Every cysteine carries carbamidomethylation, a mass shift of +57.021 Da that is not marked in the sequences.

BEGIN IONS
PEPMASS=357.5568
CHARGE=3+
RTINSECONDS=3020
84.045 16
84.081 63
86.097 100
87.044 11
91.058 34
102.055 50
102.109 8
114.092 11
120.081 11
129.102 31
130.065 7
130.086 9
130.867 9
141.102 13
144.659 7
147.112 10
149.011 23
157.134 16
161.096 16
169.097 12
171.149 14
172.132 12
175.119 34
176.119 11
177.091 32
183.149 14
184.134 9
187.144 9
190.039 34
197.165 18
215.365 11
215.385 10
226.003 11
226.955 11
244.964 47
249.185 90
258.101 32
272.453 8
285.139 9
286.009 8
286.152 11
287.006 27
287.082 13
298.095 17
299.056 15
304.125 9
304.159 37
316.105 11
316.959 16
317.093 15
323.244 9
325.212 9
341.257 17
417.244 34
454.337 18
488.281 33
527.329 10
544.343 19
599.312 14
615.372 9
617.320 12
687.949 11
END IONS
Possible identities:
1) KVLLEAIER (very high, 99%)
Chemical formula: C48H87N13O14
Protein match: Pre-mRNA-processing factor 39 (PRPF39, Q86UA1)
Fragment matches: y1 (175.12), y2 (304.16), y3 (417.24), y4 (488.28), y5 (617.32), b3 (341.26), b4 (454.34), y2-H2O (286.15), y5-H2O (599.31), b3-H2O (323.24), imm. E-H2O (84.05), imm. K-NH3 (84.08), imm. L/I (86.10), imm. E (102.06)

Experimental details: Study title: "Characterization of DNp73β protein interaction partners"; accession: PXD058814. The sample originates from Homo sapiens. Experimental condition: strain: Saos-2; material: cells; genotype: adenoviral overexpression of DNp73beta; extract: co-immunoprecipitate. Proteins were digested with trypsin. Spectra were recorded on Q Exactive HF using HCD fragmentation.